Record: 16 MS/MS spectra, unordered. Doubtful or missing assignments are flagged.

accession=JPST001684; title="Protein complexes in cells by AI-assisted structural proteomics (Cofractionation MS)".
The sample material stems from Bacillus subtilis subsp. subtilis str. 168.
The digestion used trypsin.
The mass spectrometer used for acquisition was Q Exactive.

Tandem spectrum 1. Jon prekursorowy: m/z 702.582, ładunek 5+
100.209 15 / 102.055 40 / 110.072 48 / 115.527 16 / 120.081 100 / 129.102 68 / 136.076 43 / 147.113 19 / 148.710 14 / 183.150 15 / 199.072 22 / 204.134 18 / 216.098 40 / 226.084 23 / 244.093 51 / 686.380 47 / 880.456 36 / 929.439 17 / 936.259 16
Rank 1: NELDKVTEVLQTPDHVLPLFGLAVGHPANLSGK
Certainty: 60%
Precursor neutral mass: 3507.874 Da
Marked peaks:
100.209 15 <unknown> / 102.055 40 <immonium E> / 110.072 48 <immonium H> / 115.527 16 <unknown> / 120.081 100 <immonium F> / 129.102 68 <y1-18> / 136.076 43 <unknown> / 147.113 19 <y1> / 148.710 14 <unknown> / 183.150 15 <unknown> / 199.072 22 <unknown> / 204.134 18 <y2> / 216.098 40 <a2> / 226.084 23 <b2-18> / 244.093 51 <b2> / 686.380 47 <y7> / 880.456 36 <y9> / 929.439 17 <b8> / 936.259 16 <unknown>

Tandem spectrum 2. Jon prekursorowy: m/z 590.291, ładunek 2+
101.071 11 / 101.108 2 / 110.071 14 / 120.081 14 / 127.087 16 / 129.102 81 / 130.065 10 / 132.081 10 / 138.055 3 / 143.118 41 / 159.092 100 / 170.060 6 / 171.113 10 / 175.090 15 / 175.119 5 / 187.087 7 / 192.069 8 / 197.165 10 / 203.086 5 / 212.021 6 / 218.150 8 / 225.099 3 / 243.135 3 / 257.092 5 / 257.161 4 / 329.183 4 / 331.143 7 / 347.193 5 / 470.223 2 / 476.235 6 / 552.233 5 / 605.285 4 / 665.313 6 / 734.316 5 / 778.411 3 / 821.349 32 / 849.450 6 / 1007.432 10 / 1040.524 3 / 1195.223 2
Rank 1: AMQALIEM[+15.9949]EK
Certainty: 90%
Monoisotopic mass: 1178.5675 Da
Precursor neutral mass: 1178.567 Da
Marked peaks:
101.071 11 <immonium Q> / 101.108 2 <immonium K> / 110.071 14 <unknown> / 120.081 14 <unknown> / 127.087 16 <unknown> / 129.102 81 <y1-18> / 130.065 10 <unknown> / 132.081 10 <unknown> / 138.055 3 <unknown> / 143.118 41 <unknown> / 159.092 100 <unknown> / 170.060 6 <unknown> / 171.113 10 <unknown> / 175.090 15 <a2> / 175.119 5 <unknown> / 187.087 7 <unknown> / 192.069 8 <unknown> / 197.165 10 <unknown> / 203.086 5 <b2> / 212.021 6 <unknown> / 218.150 8 <unknown> / 225.099 3 <unknown> / 243.135 3 <unknown> / 257.092 5 <unknown> / 257.161 4 <unknown> / 329.183 4 <unknown> / 331.143 7 <b3> / 347.193 5 <unknown> / 470.223 2 <unknown> / 476.235 6 <unknown> / 552.233 5 <y4> / 605.285 4 <unknown> / 665.313 6 <y5> / 734.316 5 <unknown> / 778.411 3 <y6> / 821.349 32 <unknown> / 849.450 6 <y7> / 1007.432 10 <unknown> / 1040.524 3 <unknown> / 1195.223 2 <unknown>

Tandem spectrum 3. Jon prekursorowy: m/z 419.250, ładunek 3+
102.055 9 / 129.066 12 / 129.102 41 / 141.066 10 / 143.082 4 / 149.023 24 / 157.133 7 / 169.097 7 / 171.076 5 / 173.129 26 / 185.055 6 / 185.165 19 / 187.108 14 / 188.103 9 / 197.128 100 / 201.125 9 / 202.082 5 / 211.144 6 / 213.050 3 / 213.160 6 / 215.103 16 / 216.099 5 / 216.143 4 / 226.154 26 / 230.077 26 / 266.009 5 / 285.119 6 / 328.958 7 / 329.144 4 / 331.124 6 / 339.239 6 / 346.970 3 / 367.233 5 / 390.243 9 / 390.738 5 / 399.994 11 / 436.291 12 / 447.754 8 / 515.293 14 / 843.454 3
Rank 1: TVVLAEKPSVGR
Certainty: 90%
Monoisotopic mass: 1254.7296 Da
Precursor neutral mass: 1254.728 Da
Marked peaks:
102.055 9 <immonium E> / 129.066 12 <unknown> / 129.102 41 <unknown> / 141.066 10 <unknown> / 143.082 4 <unknown> / 149.023 24 <unknown> / 157.133 7 <unknown> / 169.097 7 <unknown> / 171.076 5 <unknown> / 173.129 26 <a2> / 185.055 6 <unknown> / 185.165 19 <unknown> / 187.108 14 <unknown> / 188.103 9 <unknown> / 197.128 100 <unknown> / 201.125 9 <b2> / 202.082 5 <unknown> / 211.144 6 <unknown> / 213.050 3 <unknown> / 213.160 6 <unknown> / 215.103 16 <unknown> / 216.099 5 <unknown> / 216.143 4 <unknown> / 226.154 26 <unknown> / 230.077 26 <unknown> / 266.009 5 <unknown> / 285.119 6 <unknown> / 328.958 7 <unknown> / 329.144 4 <unknown> / 331.124 6 <unknown> / 339.239 6 <unknown> / 346.970 3 <unknown> / 367.233 5 <unknown> / 390.243 9 <unknown> / 390.738 5 <unknown> / 399.994 11 <unknown> / 436.291 12 <unknown> / 447.754 8 <unknown> / 515.293 14 <y5> / 843.454 3 <y8>

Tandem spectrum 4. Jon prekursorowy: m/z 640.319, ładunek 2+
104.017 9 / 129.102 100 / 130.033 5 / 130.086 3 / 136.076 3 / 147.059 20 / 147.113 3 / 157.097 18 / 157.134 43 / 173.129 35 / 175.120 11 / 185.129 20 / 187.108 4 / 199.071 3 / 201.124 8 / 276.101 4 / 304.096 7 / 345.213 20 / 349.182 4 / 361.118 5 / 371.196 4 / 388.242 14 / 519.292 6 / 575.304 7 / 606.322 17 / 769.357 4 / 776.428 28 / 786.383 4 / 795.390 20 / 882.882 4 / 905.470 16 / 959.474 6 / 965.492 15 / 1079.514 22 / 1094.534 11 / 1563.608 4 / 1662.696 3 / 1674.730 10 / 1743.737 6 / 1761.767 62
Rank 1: SIC[+71.0371]EGLSGISSR
Certainty: 90%
Precursor neutral mass: 1278.623 Da
Marked peaks:
104.017 9 <unknown> / 129.102 100 <unknown> / 130.033 5 <unknown> / 130.086 3 <unknown> / 136.076 3 <unknown> / 147.059 20 <unknown> / 147.113 3 <unknown> / 157.097 18 <unknown> / 157.134 43 <unknown> / 173.129 35 <a2> / 175.120 11 <y1> / 185.129 20 <unknown> / 187.108 4 <unknown> / 199.071 3 <unknown> / 201.124 8 <b2> / 276.101 4 <unknown> / 304.096 7 <unknown> / 345.213 20 <unknown> / 349.182 4 <y3> / 361.118 5 <C[+71.0371]EG internal> / 371.196 4 <unknown> / 388.242 14 <unknown> / 519.292 6 <y5> / 575.304 7 <unknown> / 606.322 17 <y6> / 769.357 4 <unknown> / 776.428 28 <y8> / 786.383 4 <unknown> / 795.390 20 <unknown> / 882.882 4 <unknown> / 905.470 16 <y9> / 959.474 6 <unknown> / 965.492 15 <unknown> / 1079.514 22 <y10> / 1094.534 11 <unknown> / 1563.608 4 <unknown> / 1662.696 3 <unknown> / 1674.730 10 <unknown> / 1743.737 6 <unknown> / 1761.767 62 <unknown>

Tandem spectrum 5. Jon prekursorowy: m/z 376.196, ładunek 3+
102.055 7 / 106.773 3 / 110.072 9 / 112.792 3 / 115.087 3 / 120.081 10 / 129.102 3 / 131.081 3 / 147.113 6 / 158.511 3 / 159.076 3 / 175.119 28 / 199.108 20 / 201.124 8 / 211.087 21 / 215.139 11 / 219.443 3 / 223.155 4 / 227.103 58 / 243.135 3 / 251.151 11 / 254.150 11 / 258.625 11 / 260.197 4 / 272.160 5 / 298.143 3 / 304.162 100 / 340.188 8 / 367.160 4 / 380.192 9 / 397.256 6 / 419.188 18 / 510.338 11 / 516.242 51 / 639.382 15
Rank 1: ASIPELPDER
Certainty: 99%
Monoisotopic mass: 1125.5666 Da
Precursor neutral mass: 1125.566 Da
Marked peaks:
102.055 7 <immonium E> / 106.773 3 <unknown> / 110.072 9 <unknown> / 112.792 3 <unknown> / 115.087 3 <unknown> / 120.081 10 <unknown> / 129.102 3 <unknown> / 131.081 3 <a2> / 147.113 6 <unknown> / 158.511 3 <unknown> / 159.076 3 <b2> / 175.119 28 <y1> / 199.108 20 <PE-28 internal> / 201.124 8 <SI internal> / 211.087 21 <unknown> / 215.139 11 <EL-28 internal> / 219.443 3 <unknown> / 223.155 4 <unknown> / 227.103 58 <PE internal> / 243.135 3 <EL internal> / 251.151 11 <unknown> / 254.150 11 <b3-18> / 258.625 11 <y4(2+)> / 260.197 4 <unknown> / 272.160 5 <b3> / 298.143 3 <unknown> / 304.162 100 <y2> / 340.188 8 <IPE internal> / 367.160 4 <unknown> / 380.192 9 <unknown> / 397.256 6 <unknown> / 419.188 18 <y3> / 510.338 11 <unknown> / 516.242 51 <y4> / 639.382 15 <unknown>

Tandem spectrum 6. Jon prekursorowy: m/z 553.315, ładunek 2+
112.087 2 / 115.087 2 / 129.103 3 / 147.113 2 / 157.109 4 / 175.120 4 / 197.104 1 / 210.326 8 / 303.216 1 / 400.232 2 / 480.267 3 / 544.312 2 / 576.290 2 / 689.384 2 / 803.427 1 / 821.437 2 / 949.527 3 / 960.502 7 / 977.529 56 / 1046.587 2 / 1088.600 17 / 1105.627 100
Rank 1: RGFTNINRK
Certainty: 90%
Monoisotopic mass: 1104.6152 Da
Precursor neutral mass: 1104.615 Da
Marked peaks:
112.087 2 <immonium R-17> / 115.087 2 <unknown> / 129.103 3 <y1-18> / 147.113 2 <y1> / 157.109 4 <unknown> / 175.120 4 <unknown> / 197.104 1 <b2-17> / 210.326 8 <unknown> / 303.216 1 <y2> / 400.232 2 <y3-17> / 480.267 3 <b8(2+)> / 544.312 2 <precursor-18(2+)> / 576.290 2 <b5> / 689.384 2 <b6> / 803.427 1 <b7> / 821.437 2 <unknown> / 949.527 3 <y8> / 960.502 7 <unknown> / 977.529 56 <unknown> / 1046.587 2 <unknown> / 1088.600 17 <unknown> / 1105.627 100 <precursor>

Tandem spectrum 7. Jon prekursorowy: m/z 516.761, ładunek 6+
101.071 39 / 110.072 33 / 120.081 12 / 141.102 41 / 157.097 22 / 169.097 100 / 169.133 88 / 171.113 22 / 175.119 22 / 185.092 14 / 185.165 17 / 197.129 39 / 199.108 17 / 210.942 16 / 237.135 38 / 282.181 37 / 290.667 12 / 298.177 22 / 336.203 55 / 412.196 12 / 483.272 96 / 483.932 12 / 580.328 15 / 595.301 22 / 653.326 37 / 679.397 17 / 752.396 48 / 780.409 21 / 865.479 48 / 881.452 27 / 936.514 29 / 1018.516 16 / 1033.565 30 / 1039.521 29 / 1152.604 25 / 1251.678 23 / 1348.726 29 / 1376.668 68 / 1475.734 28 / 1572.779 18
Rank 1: VHVFPVQEDGSLQSPVSEAAHTGKGPHER
Certainty: 90%
Monoisotopic mass: 3094.5221 Da
Precursor neutral mass: 3094.522 Da
Marked peaks:
101.071 39 <immonium Q> / 110.072 33 <immonium H> / 120.081 12 <immonium F> / 141.102 41 <unknown> / 157.097 22 <SP-28 internal> / 169.097 100 <unknown> / 169.133 88 <PV-28 internal> / 171.113 22 <unknown> / 175.119 22 <y1> / 185.092 14 <SP internal> / 185.165 17 <unknown> / 197.129 39 <PV internal> / 199.108 17 <unknown> / 210.942 16 <unknown> / 237.135 38 <b2> / 282.181 37 <unknown> / 290.667 12 <b5(2+)> / 298.177 22 <unknown> / 336.203 55 <b3> / 412.196 12 <unknown> / 483.272 96 <b4> / 483.932 12 <unknown> / 580.328 15 <b5> / 595.301 22 <y5> / 653.326 37 <unknown> / 679.397 17 <b6> / 752.396 48 <unknown> / 780.409 21 <y7> / 865.479 48 <unknown> / 881.452 27 <y8> / 936.514 29 <unknown> / 1018.516 16 <y9> / 1033.565 30 <unknown> / 1039.521 29 <b20(2+)> / 1152.604 25 <unknown> / 1251.678 23 <unknown> / 1348.726 29 <unknown> / 1376.668 68 <y13> / 1475.734 28 <y14> / 1572.779 18 <y15>

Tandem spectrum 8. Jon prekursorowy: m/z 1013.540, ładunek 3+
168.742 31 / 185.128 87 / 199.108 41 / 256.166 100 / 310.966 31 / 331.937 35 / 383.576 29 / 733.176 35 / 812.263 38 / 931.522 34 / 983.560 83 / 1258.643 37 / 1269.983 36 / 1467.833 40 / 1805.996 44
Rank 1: ALAIQPELMLFDEPTSALDPELVGEVLK
Certainty: 60%
Precursor neutral mass: 3037.598 Da
Marked peaks:
168.742 31 <unknown> / 185.128 87 <b2> / 199.108 41 <unknown> / 256.166 100 <b3> / 310.966 31 <unknown> / 331.937 35 <unknown> / 383.576 29 <unknown> / 733.176 35 <unknown> / 812.263 38 <unknown> / 931.522 34 <unknown> / 983.560 83 <y9> / 1258.643 37 <unknown> / 1269.983 36 <unknown> / 1467.833 40 <unknown> / 1805.996 44 <unknown>

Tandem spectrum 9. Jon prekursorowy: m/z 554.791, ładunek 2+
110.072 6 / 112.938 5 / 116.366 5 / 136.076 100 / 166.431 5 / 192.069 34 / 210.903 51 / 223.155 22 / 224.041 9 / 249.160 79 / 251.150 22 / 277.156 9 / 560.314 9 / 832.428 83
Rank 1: YISNAQIGSR
Certainty: 60%
Precursor neutral mass: 1107.567 Da
Marked peaks:
110.072 6 <unknown> / 112.938 5 <unknown> / 116.366 5 <unknown> / 136.076 100 <immonium Y> / 166.431 5 <unknown> / 192.069 34 <unknown> / 210.903 51 <unknown> / 223.155 22 <unknown> / 224.041 9 <unknown> / 249.160 79 <a2> / 251.150 22 <unknown> / 277.156 9 <b2> / 560.314 9 <y5> / 832.428 83 <y8>

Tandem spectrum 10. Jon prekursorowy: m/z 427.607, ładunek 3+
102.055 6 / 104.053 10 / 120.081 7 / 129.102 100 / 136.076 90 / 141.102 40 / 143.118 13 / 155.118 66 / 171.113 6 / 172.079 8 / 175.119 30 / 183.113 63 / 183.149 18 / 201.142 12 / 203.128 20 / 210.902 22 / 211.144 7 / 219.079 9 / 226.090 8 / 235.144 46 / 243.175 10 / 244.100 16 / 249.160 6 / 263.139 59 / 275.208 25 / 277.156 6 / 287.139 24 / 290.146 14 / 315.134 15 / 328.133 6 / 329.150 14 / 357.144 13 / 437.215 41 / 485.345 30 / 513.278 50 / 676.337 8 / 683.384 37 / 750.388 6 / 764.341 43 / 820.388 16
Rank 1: RVAEGLGLPIKK
Certainty: 90%
Monoisotopic mass: 1279.7976 Da
Precursor neutral mass: 1279.799 Da
Marked peaks:
102.055 6 <immonium E> / 104.053 10 <unknown> / 120.081 7 <unknown> / 129.102 100 <y1-18> / 136.076 90 <unknown> / 141.102 40 <unknown> / 143.118 13 <unknown> / 155.118 66 <unknown> / 171.113 6 <unknown> / 172.079 8 <unknown> / 175.119 30 <unknown> / 183.113 63 <unknown> / 183.149 18 <unknown> / 201.142 12 <unknown> / 203.128 20 <unknown> / 210.902 22 <unknown> / 211.144 7 <unknown> / 219.079 9 <unknown> / 226.090 8 <unknown> / 235.144 46 <unknown> / 243.175 10 <y4(2+)> / 244.100 16 <unknown> / 249.160 6 <unknown> / 263.139 59 <unknown> / 275.208 25 <y2> / 277.156 6 <unknown> / 287.139 24 <unknown> / 290.146 14 <unknown> / 315.134 15 <unknown> / 328.133 6 <unknown> / 329.150 14 <unknown> / 357.144 13 <unknown> / 437.215 41 <unknown> / 485.345 30 <y4> / 513.278 50 <b5> / 676.337 8 <unknown> / 683.384 37 <b7> / 750.388 6 <unknown> / 764.341 43 <unknown> / 820.388 16 <unknown>

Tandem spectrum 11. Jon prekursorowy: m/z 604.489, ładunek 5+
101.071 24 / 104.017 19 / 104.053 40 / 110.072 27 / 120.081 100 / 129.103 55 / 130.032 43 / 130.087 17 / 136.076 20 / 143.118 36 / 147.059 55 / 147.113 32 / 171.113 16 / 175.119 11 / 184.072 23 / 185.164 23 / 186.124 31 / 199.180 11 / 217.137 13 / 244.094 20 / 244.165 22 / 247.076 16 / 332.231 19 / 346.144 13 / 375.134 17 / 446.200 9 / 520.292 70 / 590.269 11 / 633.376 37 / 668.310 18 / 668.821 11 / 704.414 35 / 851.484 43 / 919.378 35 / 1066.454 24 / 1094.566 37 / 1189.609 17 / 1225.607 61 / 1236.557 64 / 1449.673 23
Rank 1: MAQHAENHFIGVNC[+71.0371]GIMDQFAIGMGKK
Certainty: 90%
Precursor neutral mass: 3017.409 Da
Marked peaks:
101.071 24 <immonium Q> / 104.017 19 <unknown> / 104.053 40 <immonium M> / 110.072 27 <immonium H> / 120.081 100 <immonium F> / 129.103 55 <y1-18> / 130.032 43 <unknown> / 130.087 17 <y1-17> / 136.076 20 <unknown> / 143.118 36 <IG-28 internal> / 147.059 55 <unknown> / 147.113 32 <y1> / 171.113 16 <IG internal> / 175.119 11 <unknown> / 184.072 23 <unknown> / 185.164 23 <unknown> / 186.124 31 <GK internal> / 199.180 11 <unknown> / 217.137 13 <unknown> / 244.094 20 <EN internal> / 244.165 22 <unknown> / 247.076 16 <MD internal> / 332.231 19 <y3> / 346.144 13 <unknown> / 375.134 17 <MDQ internal> / 446.200 9 <unknown> / 520.292 70 <y5> / 590.269 11 <b10(2+)> / 633.376 37 <y6> / 668.310 18 <b12(2+)> / 668.821 11 <unknown> / 704.414 35 <y7> / 851.484 43 <y8> / 919.378 35 <b8> / 1066.454 24 <b9> / 1094.566 37 <y10> / 1189.609 17 <unknown> / 1225.607 61 <y11> / 1236.557 64 <b11> / 1449.673 23 <b13>

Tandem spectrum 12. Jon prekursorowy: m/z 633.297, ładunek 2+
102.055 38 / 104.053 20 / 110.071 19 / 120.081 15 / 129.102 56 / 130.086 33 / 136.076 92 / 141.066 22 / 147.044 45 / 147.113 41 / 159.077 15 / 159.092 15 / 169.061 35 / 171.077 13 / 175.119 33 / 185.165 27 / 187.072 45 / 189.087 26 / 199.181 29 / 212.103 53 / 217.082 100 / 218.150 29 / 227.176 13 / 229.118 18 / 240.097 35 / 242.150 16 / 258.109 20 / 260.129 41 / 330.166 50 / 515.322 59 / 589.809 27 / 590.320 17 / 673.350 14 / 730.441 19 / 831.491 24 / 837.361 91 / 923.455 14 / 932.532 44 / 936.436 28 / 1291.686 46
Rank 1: SELVGEMVMDR
Certainty: 90%
Monoisotopic mass: 1264.5792 Da
Precursor neutral mass: 1264.579 Da
Marked peaks:
102.055 38 <immonium E> / 104.053 20 <immonium M> / 110.071 19 <unknown> / 120.081 15 <unknown> / 129.102 56 <unknown> / 130.086 33 <unknown> / 136.076 92 <unknown> / 141.066 22 <unknown> / 147.044 45 <unknown> / 147.113 41 <unknown> / 159.077 15 <unknown> / 159.092 15 <unknown> / 169.061 35 <unknown> / 171.077 13 <unknown> / 175.119 33 <y1> / 185.165 27 <unknown> / 187.072 45 <unknown> / 189.087 26 <a2> / 199.181 29 <unknown> / 212.103 53 <unknown> / 217.082 100 <b2> / 218.150 29 <unknown> / 227.176 13 <unknown> / 229.118 18 <unknown> / 240.097 35 <unknown> / 242.150 16 <unknown> / 258.109 20 <unknown> / 260.129 41 <unknown> / 330.166 50 <b3> / 515.322 59 <unknown> / 589.809 27 <unknown> / 590.320 17 <unknown> / 673.350 14 <unknown> / 730.441 19 <unknown> / 831.491 24 <unknown> / 837.361 91 <y7> / 923.455 14 <unknown> / 932.532 44 <unknown> / 936.436 28 <y8> / 1291.686 46 <unknown>

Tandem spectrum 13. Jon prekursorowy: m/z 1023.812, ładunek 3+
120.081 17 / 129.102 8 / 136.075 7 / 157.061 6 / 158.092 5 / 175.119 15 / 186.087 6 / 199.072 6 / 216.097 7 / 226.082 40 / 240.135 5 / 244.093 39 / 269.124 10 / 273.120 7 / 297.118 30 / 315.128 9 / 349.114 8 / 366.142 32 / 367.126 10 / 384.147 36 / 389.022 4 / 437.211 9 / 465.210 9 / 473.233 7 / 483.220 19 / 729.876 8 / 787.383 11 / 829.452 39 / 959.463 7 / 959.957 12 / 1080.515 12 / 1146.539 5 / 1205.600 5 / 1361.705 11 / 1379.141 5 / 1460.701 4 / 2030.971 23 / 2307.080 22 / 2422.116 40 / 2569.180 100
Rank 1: ENASVFDFELTQDDMNRIDALNENLR
Certainty: 90%
Monoisotopic mass: 3068.4145 Da
Precursor neutral mass: 3068.414 Da
Marked peaks:
120.081 17 <immonium F> / 129.102 8 <unknown> / 136.075 7 <unknown> / 157.061 6 <unknown> / 158.092 5 <y1-17> / 175.119 15 <y1> / 186.087 6 <NA internal> / 199.072 6 <unknown> / 216.097 7 <a2> / 226.082 40 <b2-18> / 240.135 5 <unknown> / 244.093 39 <b2> / 269.124 10 <unknown> / 273.120 7 <NAS internal> / 297.118 30 <b3-18> / 315.128 9 <b3> / 349.114 8 <unknown> / 366.142 32 <unknown> / 367.126 10 <unknown> / 384.147 36 <b4-18> / 389.022 4 <unknown> / 437.211 9 <unknown> / 465.210 9 <unknown> / 473.233 7 <unknown> / 483.220 19 <b5-18> / 729.876 8 <y12(2+)> / 787.383 11 <y13(2+)> / 829.452 39 <y7> / 959.463 7 <y16(2+)> / 959.957 12 <y16(2+) 13C> / 1080.515 12 <y18(2+)> / 1146.539 5 <unknown> / 1205.600 5 <unknown> / 1361.705 11 <unknown> / 1379.141 5 <unknown> / 1460.701 4 <unknown> / 2030.971 23 <y17> / 2307.080 22 <y19> / 2422.116 40 <y20> / 2569.180 100 <y21>

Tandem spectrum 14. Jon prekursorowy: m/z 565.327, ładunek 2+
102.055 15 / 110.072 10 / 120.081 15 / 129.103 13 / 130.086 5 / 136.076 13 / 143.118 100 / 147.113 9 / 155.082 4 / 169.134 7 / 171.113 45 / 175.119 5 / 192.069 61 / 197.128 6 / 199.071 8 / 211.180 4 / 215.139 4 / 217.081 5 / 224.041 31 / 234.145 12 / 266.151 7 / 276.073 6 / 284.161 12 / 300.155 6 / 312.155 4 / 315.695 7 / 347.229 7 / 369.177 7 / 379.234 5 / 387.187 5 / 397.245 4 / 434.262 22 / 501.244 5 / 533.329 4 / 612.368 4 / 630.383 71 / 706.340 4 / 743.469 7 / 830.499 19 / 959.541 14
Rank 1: GLESLPVSLSK
Certainty: 99%
Monoisotopic mass: 1128.6390 Da
Precursor neutral mass: 1128.639 Da
Marked peaks:
102.055 15 <immonium E> / 110.072 10 <unknown> / 120.081 15 <unknown> / 129.103 13 <y1-18> / 130.086 5 <y1-17> / 136.076 13 <unknown> / 143.118 100 <a2> / 147.113 9 <y1> / 155.082 4 <unknown> / 169.134 7 <PV-28 internal> / 171.113 45 <b2> / 175.119 5 <unknown> / 192.069 61 <unknown> / 197.128 6 <PV internal> / 199.071 8 <ES-18 internal> / 211.180 4 <unknown> / 215.139 4 <unknown> / 217.081 5 <ES internal> / 224.041 31 <unknown> / 234.145 12 <y2> / 266.151 7 <PVS-18 internal> / 276.073 6 <unknown> / 284.161 12 <PVS internal> / 300.155 6 <b3> / 312.155 4 <unknown> / 315.695 7 <y6(2+)> / 347.229 7 <y3> / 369.177 7 <b4-18> / 379.234 5 <unknown> / 387.187 5 <b4> / 397.245 4 <SLPV internal> / 434.262 22 <y4> / 501.244 5 <unknown> / 533.329 4 <y5> / 612.368 4 <y6-18> / 630.383 71 <y6> / 706.340 4 <unknown> / 743.469 7 <y7> / 830.499 19 <y8> / 959.541 14 <y9>

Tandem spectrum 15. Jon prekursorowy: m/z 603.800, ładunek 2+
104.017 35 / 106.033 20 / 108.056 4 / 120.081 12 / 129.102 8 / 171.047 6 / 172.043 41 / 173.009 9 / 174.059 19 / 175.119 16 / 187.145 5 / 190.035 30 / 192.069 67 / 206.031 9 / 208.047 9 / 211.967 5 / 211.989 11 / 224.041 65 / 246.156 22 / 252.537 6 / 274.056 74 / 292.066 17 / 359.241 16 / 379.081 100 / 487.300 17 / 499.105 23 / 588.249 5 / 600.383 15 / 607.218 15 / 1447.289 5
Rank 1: [-17.0265]-QFSNM[+15.9949]LQLAR
Certainty: 99%
Monoisotopic mass: 1205.5863 Da
Precursor neutral mass: 1205.585 Da
Marked peaks:
104.017 35 <unknown> / 106.033 20 <unknown> / 108.056 4 <unknown> / 120.081 12 <immonium F> / 129.102 8 <unknown> / 171.047 6 <unknown> / 172.043 41 <unknown> / 173.009 9 <unknown> / 174.059 19 <unknown> / 175.119 16 <y1> / 187.145 5 <unknown> / 190.035 30 <unknown> / 192.069 67 <unknown> / 206.031 9 <unknown> / 208.047 9 <unknown> / 211.967 5 <unknown> / 211.989 11 <unknown> / 224.041 65 <unknown> / 246.156 22 <y2> / 252.537 6 <unknown> / 274.056 74 <unknown> / 292.066 17 <unknown> / 359.241 16 <y3> / 379.081 100 <unknown> / 487.300 17 <y4> / 499.105 23 <unknown> / 588.249 5 <unknown> / 600.383 15 <y5> / 607.218 15 <b5> / 1447.289 5 <unknown>

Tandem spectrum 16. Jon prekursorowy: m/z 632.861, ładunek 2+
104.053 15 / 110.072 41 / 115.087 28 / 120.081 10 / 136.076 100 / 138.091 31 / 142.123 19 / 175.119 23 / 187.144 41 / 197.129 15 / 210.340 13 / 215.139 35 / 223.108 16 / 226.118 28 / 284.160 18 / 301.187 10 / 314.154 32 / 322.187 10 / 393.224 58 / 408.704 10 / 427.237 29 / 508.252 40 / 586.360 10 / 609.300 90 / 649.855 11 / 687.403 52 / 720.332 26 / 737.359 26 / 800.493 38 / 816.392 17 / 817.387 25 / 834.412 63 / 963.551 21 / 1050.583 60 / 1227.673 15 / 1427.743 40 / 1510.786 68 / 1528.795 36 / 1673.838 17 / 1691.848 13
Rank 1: LTSYITALTGPK
Certainty: 99%
Monoisotopic mass: 1263.7075 Da
Precursor neutral mass: 1263.707 Da
Marked peaks:
104.053 15 <unknown> / 110.072 41 <unknown> / 115.087 28 <unknown> / 120.081 10 <unknown> / 136.076 100 <immonium Y> / 138.091 31 <unknown> / 142.123 19 <unknown> / 175.119 23 <unknown> / 187.144 41 <a2> / 197.129 15 <b2-18> / 210.340 13 <unknown> / 215.139 35 <b2> / 223.108 16 <unknown> / 226.118 28 <unknown> / 284.160 18 <b3-18> / 301.187 10 <y3> / 314.154 32 <unknown> / 322.187 10 <unknown> / 393.224 58 <unknown> / 408.704 10 <unknown> / 427.237 29 <unknown> / 508.252 40 <unknown> / 586.360 10 <y6> / 609.300 90 <unknown> / 649.855 11 <unknown> / 687.403 52 <y7> / 720.332 26 <unknown> / 737.359 26 <unknown> / 800.493 38 <y8> / 816.392 17 <unknown> / 817.387 25 <unknown> / 834.412 63 <unknown> / 963.551 21 <y9> / 1050.583 60 <y10> / 1227.673 15 <unknown> / 1427.743 40 <unknown> / 1510.786 68 <unknown> / 1528.795 36 <unknown> / 1673.838 17 <unknown> / 1691.848 13 <unknown>